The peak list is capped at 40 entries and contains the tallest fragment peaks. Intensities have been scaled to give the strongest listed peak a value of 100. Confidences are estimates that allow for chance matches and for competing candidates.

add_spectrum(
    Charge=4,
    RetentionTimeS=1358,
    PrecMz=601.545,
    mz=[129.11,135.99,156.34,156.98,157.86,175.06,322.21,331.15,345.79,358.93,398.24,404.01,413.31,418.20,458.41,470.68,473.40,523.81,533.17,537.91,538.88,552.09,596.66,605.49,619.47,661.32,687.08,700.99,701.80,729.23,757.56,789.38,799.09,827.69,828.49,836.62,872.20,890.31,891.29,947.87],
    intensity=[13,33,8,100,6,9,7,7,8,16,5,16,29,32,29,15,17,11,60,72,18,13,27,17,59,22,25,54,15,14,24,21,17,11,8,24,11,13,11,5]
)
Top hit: RMTSHPVHQYYLTGAQDGSVR
Probability correct: 99%
Next best: none found
Modified residues: none
Chemical formula: C103H159N33O32S
Theoretical neutral mass: 2402.1550 Da
Matched intensity: 69%
Cleavages seen: 11 of 20
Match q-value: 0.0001
Source protein: DmX-like protein 2 (Dmxl2, Q8BPN8)
Residues: 2764-2784
Protein's organism: Mus musculus
Order not shown by the fragments: R1-H8, G18-V20
Fragment assignments:
156.98,y1-H2O+
537.91,b9++
533.17,y5+
619.47,b10++
700.99,b11++
135.99,imm. Y
418.20,y4+
413.31,b10+++
757.56,b12++
836.62,b14++
661.32,y6+
789.38,y8+
799.09,b13-H2O++
729.23,y13++
129.11,a1+
890.31,y9+
872.20,b15++
175.06,y1+
331.15,y6++
322.21,y6-H2O++

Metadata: This sample is of Mus musculus origin. Experimental condition: strain: Swiss; material: brain synaptic membrane fraction; time: postnatal day 15. Cleaved with trypsin. Peptides were fragmented with HCD and the spectra were recorded on Orbitrap Fusion. Low-resolution MS/MS; allow 0.5 m/z on fragment masses.